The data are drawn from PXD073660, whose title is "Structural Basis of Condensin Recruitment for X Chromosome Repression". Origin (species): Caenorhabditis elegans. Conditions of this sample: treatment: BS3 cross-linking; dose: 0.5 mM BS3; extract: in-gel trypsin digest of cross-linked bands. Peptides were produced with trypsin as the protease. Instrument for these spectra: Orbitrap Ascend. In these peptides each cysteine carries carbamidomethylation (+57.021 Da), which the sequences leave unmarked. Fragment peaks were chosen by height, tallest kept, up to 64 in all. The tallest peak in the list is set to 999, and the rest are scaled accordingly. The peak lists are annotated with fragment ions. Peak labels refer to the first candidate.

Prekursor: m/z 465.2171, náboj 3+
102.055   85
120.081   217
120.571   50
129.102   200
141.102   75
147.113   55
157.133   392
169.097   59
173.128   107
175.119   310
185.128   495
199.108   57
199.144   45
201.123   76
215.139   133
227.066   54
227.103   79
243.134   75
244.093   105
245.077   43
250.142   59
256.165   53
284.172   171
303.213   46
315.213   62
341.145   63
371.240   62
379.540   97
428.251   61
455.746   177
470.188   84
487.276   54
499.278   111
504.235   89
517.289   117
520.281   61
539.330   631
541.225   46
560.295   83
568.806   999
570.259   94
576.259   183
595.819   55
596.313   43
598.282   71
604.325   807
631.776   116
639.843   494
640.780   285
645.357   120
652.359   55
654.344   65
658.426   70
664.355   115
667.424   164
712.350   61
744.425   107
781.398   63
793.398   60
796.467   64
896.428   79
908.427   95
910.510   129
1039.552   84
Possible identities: no peptide assigned
Neutral mass: 1392.629 Da